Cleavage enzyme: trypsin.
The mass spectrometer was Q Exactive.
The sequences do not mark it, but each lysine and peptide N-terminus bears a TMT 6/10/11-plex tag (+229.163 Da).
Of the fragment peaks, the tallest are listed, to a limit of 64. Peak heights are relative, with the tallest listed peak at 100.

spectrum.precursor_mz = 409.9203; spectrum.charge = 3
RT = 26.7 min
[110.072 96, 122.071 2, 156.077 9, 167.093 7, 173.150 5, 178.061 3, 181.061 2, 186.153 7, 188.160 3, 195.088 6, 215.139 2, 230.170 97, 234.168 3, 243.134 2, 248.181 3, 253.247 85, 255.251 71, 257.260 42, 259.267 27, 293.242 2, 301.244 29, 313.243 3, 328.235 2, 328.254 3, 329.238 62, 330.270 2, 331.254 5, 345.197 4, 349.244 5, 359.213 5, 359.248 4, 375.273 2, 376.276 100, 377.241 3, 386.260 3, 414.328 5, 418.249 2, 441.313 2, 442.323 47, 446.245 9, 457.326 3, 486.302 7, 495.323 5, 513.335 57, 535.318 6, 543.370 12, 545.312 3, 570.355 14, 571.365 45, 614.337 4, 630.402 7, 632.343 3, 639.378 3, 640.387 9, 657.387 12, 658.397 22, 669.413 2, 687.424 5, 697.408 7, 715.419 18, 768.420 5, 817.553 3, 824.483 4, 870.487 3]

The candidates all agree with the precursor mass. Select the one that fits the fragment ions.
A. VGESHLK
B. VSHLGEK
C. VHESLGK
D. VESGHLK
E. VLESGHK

E
Per candidate, the matched b and y ions number 3 for A, 2 for B, 2 for C, 3 for D and 9 for E.

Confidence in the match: near certain
Peak identities: imm(H) 110.072, int GH-CO 167.093, int GH 195.088, int LE-CO 215.139, whole tag 230.170, int LE 243.134, a1+ 301.244, b1+ 329.238, y1-NH3+ 359.248, y1+ 376.276, a2+ 414.328, b2+ 442.323, y2-H2O+ 495.323, y2+ 513.335, a3+ 543.370, y3+ 570.355, b3+ 571.365, a4+ 630.402, y4-H2O+ 639.378, b4-H2O+ 640.387, y4+ 657.387, b4+ 658.397, a5+ 687.424, b5-H2O+ 697.408, b5+ 715.419, y5-H2O+ 768.420